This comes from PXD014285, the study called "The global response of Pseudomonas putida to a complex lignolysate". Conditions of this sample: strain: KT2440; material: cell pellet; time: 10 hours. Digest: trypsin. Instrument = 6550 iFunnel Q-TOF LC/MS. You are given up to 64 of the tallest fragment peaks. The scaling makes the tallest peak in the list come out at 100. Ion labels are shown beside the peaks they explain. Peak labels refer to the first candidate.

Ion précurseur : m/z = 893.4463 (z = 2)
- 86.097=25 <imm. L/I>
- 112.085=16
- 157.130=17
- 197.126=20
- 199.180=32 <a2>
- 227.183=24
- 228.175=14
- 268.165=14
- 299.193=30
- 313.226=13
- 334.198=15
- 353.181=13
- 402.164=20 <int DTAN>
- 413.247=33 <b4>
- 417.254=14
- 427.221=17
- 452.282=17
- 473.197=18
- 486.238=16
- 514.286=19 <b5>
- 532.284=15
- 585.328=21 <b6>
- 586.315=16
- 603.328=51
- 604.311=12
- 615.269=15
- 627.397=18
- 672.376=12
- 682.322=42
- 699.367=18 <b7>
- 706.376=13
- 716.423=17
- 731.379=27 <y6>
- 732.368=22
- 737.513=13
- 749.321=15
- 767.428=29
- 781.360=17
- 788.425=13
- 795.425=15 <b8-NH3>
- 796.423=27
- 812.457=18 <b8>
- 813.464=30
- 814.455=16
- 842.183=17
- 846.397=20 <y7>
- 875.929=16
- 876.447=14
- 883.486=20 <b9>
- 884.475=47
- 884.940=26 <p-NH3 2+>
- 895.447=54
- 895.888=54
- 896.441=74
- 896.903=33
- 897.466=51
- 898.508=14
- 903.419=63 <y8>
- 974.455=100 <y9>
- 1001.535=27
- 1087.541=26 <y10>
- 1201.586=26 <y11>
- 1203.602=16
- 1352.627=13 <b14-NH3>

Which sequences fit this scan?
LLADTANLAGDQADELR (prob. 99%)